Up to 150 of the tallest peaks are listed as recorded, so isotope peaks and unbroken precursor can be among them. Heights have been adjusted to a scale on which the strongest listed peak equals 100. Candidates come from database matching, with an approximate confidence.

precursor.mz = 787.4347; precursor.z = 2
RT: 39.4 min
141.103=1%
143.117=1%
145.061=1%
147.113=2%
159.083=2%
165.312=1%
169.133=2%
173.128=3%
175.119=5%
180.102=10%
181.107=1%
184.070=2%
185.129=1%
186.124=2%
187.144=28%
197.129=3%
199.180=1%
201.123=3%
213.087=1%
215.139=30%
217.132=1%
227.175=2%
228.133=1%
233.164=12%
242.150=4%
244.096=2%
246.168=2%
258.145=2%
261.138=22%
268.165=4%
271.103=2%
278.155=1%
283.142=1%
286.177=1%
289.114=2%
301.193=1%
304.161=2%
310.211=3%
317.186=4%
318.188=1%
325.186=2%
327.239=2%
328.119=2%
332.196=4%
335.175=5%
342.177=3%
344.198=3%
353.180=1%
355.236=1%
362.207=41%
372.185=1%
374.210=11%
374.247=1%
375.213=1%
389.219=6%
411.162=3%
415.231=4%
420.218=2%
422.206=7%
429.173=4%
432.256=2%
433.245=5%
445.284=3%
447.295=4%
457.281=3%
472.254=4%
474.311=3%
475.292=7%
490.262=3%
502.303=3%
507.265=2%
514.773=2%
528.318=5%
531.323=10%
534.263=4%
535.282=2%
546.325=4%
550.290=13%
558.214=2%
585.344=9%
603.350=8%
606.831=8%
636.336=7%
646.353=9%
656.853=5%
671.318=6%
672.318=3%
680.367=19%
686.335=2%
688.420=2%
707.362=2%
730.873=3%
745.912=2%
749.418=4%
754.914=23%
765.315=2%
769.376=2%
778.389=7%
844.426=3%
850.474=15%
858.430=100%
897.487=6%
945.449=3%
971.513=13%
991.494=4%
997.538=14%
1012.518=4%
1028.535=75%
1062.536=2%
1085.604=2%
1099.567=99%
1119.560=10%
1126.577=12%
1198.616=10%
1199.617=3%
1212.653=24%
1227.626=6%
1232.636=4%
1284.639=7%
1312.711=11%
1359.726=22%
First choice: TIFIAGLPDDVKER (confidence 99%)
Formula: C71H116N18O22 | Monoisotopic mass: 1572.8512 Da | Mass error: +2.3 ppm | Matched intensity: 62% | Bonds covered: 11 of 13
Explained peaks: 858.430 is y_7, 1099.567 is y_10, 1028.535 is y_9, 362.207 is b_3, 215.139 is b_2, 187.144 is a_2, 1212.653 is y_11, 1359.726 is y_12, 680.367 is y_12²⁺, 971.513 is y_8, 550.290 is y_10²⁺, 531.323 is y_4, 585.344 is b_6-H2O, 646.353 is y_5, 606.831 is y_11²⁺, 603.350 is b_6, 475.292 is b_4, 389.219 is int. FIAG, 175.119 is y_1, 528.318 is b_5-H2O, 332.196 is int. FIA, 242.150 is int. IAG, 268.165 is int. GLP, 447.295 is a_4, 415.231 is y_3-NH3, 546.325 is b_5, 457.281 is b_4-H2O, 197.129 is b_2-H2O, 344.198 is b_3-H2O, 445.284 is int. IFIA, 432.256 is y_3, 514.773 is y_9²⁺, 304.161 is y_2, 258.145 is int. KE, 213.087 is int. PD, 355.236 is int. IAGL, 185.129 is int. IA

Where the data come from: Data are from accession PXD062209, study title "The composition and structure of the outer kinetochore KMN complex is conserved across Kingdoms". The sample analysed here came from Arabidopsis thaliana. The sample: material: cell suspension culture; extract: GSrhino affinity purification, on-bead digest. The enzyme used for digestion was trypsin. Source instrument: Q Exactive.